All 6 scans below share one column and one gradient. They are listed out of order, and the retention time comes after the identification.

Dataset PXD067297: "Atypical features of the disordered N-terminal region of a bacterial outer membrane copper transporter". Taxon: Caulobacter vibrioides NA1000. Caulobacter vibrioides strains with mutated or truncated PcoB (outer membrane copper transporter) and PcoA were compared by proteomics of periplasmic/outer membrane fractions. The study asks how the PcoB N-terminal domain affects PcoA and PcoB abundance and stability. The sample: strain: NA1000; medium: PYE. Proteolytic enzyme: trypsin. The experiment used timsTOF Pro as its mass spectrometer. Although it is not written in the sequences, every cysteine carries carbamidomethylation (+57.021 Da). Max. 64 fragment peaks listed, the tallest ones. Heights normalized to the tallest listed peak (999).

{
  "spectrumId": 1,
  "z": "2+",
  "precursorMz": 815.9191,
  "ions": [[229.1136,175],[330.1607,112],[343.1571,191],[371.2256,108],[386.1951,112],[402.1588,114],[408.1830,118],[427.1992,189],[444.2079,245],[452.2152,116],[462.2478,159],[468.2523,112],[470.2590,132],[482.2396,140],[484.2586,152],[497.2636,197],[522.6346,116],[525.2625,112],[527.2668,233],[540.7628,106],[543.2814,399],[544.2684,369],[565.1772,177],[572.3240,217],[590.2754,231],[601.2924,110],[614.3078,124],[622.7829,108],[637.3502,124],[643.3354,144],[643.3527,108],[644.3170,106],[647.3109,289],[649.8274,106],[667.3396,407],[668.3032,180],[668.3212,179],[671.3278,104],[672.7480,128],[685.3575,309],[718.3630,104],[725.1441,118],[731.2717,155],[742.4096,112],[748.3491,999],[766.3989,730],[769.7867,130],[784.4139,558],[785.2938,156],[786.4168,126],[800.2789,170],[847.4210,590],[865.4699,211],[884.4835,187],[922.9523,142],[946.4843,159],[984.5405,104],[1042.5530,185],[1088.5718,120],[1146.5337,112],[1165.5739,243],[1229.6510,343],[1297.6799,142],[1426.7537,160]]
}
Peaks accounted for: 343.16 -> b3 | 444.21 -> b4 | 525.26 -> b5-H2O | 543.28 -> b5 | 590.28 -> y7 | 614.31 -> b6 | 647.31 -> y8 | 667.34 -> b7-H2O | 668.32 -> b7-NH3 | 685.36 -> b7 | 748.35 -> y9 | 766.40 -> b8-H2O | 784.41 -> b8 | 847.42 -> y10 | 865.47 -> b9-H2O | 946.48 -> y11 | 984.54 -> b10 | 1088.57 -> y13 | 1426.75 -> b16
Peptide: LDNTVAAVVTGGASGLGE 99%
Eluted at 43.1 min

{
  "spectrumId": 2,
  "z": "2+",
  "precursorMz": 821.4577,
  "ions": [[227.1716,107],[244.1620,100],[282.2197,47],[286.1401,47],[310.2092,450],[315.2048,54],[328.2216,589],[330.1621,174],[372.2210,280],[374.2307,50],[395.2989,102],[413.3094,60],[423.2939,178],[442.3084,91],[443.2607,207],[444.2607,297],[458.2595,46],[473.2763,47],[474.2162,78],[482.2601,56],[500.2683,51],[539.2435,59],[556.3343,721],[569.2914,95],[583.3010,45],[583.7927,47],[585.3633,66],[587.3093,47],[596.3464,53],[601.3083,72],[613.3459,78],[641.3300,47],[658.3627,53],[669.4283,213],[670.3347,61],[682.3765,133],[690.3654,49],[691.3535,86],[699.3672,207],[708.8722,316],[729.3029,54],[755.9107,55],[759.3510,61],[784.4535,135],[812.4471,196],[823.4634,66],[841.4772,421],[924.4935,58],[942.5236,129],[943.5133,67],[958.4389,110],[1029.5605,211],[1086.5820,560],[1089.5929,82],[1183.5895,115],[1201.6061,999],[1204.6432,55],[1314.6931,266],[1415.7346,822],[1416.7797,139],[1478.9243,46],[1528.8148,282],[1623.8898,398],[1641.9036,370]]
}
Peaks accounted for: 227.17 -> b2 | 244.16 -> y2 | 286.14 -> int. IDG | 310.21 -> b3-H2O | 315.20 -> y3 | 328.22 -> b3 | 372.22 -> y4 | 423.29 -> b4-H2O | 443.26 -> y5 | 556.33 -> b5 | 585.36 -> a6 | 601.31 -> y13^2 | 613.35 -> b6 | 669.43 -> y7 | 682.38 -> b7-H2O | 699.37 -> y15-H2O^2 | 755.91 -> y16-H2O^2 | 784.45 -> y8 | 812.45 -> p-H2O^2 | 823.46 -> y9-H2O | 841.48 -> y9 | 942.52 -> y10 | 1029.56 -> y11 | 1086.58 -> b11 | 1183.59 -> y13-H2O | 1201.61 -> y13 | 1314.69 -> y14 | 1415.73 -> y15 | 1528.81 -> y16 | 1641.90 -> p
Peptide: IITIDGSTGDILAGAPK 99%
Eluted at 42.3 min

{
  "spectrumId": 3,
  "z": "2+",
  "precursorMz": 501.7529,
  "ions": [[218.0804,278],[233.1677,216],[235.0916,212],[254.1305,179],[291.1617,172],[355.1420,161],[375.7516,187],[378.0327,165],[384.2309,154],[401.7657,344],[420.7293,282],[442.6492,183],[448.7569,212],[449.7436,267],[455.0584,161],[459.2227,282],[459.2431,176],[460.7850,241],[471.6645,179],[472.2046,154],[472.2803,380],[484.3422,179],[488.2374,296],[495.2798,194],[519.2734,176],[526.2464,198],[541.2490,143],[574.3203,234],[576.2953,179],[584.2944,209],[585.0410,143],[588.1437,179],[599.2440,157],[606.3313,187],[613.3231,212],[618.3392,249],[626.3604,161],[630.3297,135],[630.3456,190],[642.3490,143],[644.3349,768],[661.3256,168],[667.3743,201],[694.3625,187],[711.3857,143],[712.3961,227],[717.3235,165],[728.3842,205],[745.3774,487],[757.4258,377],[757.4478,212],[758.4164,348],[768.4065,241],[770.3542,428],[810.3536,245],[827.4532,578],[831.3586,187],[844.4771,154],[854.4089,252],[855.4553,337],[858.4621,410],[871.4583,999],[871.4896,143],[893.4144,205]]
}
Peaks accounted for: 235.09 -> y2 | 488.24 -> y5 | 644.33 -> y6 | 694.36 -> b6-NH3 | 711.39 -> b6 | 757.43 -> y7 | 768.41 -> b7 | 827.45 -> a8 | 855.46 -> b8 | 871.46 -> y8
Peptide: MNLRPVGSE 99%
Eluted at 23.5 min

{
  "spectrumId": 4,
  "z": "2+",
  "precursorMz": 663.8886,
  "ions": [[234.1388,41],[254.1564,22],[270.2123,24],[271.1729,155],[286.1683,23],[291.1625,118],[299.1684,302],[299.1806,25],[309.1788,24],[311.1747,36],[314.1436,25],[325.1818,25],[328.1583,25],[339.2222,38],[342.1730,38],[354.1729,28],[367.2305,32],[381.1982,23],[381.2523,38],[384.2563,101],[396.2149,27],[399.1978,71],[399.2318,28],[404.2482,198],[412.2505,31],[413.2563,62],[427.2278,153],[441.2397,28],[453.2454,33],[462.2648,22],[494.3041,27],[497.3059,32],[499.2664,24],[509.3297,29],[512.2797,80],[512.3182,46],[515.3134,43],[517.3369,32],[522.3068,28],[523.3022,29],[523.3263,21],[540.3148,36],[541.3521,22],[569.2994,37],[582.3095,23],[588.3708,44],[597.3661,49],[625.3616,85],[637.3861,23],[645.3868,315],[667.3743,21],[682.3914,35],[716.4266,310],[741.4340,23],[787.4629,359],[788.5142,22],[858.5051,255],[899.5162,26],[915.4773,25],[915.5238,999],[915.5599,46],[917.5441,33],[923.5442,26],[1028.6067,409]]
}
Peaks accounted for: 291.16 -> y3 | 299.17 -> b4 | 384.26 -> a5 | 404.25 -> y4 | 412.25 -> b5 | 512.32 -> a7 | 517.34 -> y5 | 522.31 -> b7-H2O | 540.31 -> b7 | 588.37 -> y6 | 645.39 -> y7 | 682.39 -> b9 | 716.43 -> y8 | 787.46 -> y9 | 858.51 -> y10 | 915.52 -> y11 | 923.54 -> b12 | 1028.61 -> y12
Peptide: GGALIGAAAGALLGSK 99%
Eluted at 46.9 min

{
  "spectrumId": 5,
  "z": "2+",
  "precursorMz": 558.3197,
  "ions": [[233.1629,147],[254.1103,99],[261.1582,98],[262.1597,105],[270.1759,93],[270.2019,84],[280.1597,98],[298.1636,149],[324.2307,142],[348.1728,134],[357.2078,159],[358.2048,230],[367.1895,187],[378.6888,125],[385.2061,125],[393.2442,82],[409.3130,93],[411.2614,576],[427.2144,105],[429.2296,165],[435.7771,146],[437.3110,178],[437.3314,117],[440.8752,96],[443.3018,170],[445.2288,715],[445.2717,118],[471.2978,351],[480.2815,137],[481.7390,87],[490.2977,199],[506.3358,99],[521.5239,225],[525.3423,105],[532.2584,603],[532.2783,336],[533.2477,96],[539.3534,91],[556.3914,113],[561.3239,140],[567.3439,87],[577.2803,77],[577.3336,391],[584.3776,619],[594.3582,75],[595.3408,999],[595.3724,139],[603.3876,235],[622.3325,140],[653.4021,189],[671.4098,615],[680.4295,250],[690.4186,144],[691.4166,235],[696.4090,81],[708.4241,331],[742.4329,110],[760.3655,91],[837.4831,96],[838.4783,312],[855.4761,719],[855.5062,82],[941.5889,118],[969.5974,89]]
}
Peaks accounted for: 233.16 -> a2 | 261.16 -> b2 | 348.17 -> y3 | 385.21 -> int. LSPS | 411.26 -> int. PLLS | 427.21 -> y4-H2O | 443.30 -> a4 | 445.23 -> y4 | 471.30 -> b4 | 532.26 -> y5 | 584.38 -> b5 | 595.34 -> int. PLLSPS | 653.40 -> b6-H2O | 671.41 -> b6 | 837.48 -> b8-H2O | 855.48 -> y8
Peptide: LFPLLSPSIE 99%
Eluted at 58.5 min

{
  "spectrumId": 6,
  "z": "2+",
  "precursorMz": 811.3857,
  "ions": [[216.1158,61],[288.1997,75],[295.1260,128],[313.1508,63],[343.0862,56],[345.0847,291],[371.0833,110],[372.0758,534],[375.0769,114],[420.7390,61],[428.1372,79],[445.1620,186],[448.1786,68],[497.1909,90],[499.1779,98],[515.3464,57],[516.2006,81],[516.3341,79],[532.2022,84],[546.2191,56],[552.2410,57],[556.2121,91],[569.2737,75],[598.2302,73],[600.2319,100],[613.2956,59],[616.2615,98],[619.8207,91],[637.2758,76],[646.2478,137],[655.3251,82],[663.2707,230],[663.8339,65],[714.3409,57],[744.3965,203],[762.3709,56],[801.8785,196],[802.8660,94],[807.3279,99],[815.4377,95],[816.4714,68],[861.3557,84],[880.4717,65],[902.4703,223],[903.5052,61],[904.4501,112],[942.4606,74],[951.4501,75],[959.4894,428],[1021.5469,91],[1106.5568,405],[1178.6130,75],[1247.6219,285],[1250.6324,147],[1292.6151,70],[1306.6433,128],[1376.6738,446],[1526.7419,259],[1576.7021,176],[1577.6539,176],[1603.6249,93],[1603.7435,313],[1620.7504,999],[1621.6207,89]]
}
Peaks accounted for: 288.20 -> y2 | 428.14 -> b4-NH3 | 445.16 -> b4 | 448.18 -> int. NDAF | 499.18 -> b5-NH3 | 516.20 -> b5 | 646.25 -> b6-NH3 | 663.27 -> b6 | 744.40 -> y7 | 802.87 -> p-NH3^2 | 807.33 -> b8 | 815.44 -> y8 | 902.47 -> y9 | 942.46 -> y10-NH3 | 959.49 -> y10 | 1106.56 -> y11 | 1292.62 -> y13
Peptide: TNNDAFGSAGGDINIR 99%
Eluted at 28.6 min